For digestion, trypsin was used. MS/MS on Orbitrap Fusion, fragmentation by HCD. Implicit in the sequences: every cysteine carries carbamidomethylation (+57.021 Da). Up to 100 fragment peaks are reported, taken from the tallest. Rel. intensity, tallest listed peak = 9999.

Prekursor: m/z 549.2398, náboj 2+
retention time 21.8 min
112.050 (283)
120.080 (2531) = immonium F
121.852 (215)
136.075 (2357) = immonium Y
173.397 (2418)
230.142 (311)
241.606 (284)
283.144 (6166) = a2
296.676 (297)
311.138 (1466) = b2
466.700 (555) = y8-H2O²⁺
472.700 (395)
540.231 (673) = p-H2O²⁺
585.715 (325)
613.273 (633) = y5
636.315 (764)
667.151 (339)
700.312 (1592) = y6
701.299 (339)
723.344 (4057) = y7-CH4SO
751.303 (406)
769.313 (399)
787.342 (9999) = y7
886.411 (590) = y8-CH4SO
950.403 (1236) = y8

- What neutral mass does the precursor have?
  M = (m/z − 1.00728) × 2 = 1096.465 Da.

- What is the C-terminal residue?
  Arginine, i.e. R.

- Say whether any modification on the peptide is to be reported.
  Yes. On the peptide: oxidation on M6.

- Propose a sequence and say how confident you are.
  FYSSGM[Oxidation]YAR
Est. probability: 99%

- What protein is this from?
  Teichoic acids export ATP-binding protein TagH (tagH, A0A0D8FVE7), residues 146 to 154.

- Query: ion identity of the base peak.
  You are looking at y7 at m/z 787.342, which corresponds to the last 7 residues (SSGMYAR), charge 1+.

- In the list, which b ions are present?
  b2.